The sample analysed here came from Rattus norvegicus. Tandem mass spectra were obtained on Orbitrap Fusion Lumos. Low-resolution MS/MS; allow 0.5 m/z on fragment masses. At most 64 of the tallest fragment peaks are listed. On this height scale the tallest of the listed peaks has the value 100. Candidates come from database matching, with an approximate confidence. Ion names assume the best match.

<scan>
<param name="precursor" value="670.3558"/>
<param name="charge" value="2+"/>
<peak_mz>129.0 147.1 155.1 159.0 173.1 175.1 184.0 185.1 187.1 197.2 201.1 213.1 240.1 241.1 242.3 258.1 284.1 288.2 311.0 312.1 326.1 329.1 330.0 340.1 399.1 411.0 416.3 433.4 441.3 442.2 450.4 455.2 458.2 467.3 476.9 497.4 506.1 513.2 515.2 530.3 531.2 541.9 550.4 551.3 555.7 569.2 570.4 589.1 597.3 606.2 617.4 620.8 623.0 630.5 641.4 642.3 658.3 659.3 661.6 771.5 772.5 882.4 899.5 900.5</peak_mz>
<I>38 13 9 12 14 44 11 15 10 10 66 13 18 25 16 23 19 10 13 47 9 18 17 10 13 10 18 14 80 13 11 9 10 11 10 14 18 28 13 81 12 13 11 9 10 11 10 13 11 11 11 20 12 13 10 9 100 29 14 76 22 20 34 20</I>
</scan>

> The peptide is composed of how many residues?
Residue count: 11.

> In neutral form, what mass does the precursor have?
Subtract 1.00728 from the m/z and multiply the result by 2: 1338.697 Da.

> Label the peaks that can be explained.
  175.1 y1
  288.2 y2
  416.3 y3
  530.3 y4
  658.3 y5
  771.5 y6
  899.5 y7
  450.4 y7++
  550.4 y9++
  241.1 b2
  312.1 b3
  441.3 b4
  569.2 b5
  641.4 y5-NH3
  213.1 a2
  284.1 a3
  661.6 p-H2O++
  442.2 b4 M+1
  531.2 y4 M+1
  659.3 y5 M+1
  772.5 y6 M+1
  900.5 y7 M+1

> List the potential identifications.
1. (-nh3)-QEAEQLKNQIR (prob. 0.99)

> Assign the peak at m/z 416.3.
The ion y3 accounts for m/z 416.3: the last 3 residues (QIR), charge 1+.

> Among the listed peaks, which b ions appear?
b2, b3, b4 and b5.

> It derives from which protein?
Guanine nucleotide-binding protein G(I)/G(S)/G(T) subunit beta-1 (Gnb1, P54311), residues 9 to 19.